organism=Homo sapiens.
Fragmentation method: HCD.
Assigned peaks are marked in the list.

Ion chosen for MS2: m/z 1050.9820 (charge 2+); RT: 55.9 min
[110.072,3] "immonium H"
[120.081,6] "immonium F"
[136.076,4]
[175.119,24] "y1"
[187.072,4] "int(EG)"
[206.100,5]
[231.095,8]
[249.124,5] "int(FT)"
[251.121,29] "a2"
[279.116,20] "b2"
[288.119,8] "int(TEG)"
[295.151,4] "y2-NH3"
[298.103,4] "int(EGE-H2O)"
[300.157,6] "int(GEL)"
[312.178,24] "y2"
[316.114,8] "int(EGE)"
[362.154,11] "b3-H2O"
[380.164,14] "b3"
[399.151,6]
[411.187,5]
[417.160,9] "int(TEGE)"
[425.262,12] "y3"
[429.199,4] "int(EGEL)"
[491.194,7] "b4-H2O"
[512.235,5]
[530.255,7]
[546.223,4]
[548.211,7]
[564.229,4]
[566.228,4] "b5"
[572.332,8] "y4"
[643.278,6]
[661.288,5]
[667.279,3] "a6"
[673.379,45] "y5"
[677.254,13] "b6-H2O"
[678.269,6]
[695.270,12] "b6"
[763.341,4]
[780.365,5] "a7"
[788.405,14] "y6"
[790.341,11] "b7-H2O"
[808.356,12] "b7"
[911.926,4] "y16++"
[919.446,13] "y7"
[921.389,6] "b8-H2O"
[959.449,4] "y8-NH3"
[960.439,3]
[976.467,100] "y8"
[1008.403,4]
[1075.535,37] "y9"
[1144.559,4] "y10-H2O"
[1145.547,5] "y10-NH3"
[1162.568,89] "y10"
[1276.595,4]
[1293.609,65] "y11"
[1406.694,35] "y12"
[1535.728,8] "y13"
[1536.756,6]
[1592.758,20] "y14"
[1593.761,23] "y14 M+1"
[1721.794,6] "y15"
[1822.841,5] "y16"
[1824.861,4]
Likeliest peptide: MFTEGELMSVGMDTFIHR
How sure: very strong
Formula: C91H141N23O28S3
Monoisotopic mass: 2099.9479 Da
Precursor mass error: +0.8 ppm
Intensity explained: 89%
Bonds covered: 16 of 17
Protein: Serine/threonine-protein kinase STK11 (STK11, Q15831)
Location: 11-28
Protein's organism: Homo sapiens
Order not fixed by the main ion series: M1-F2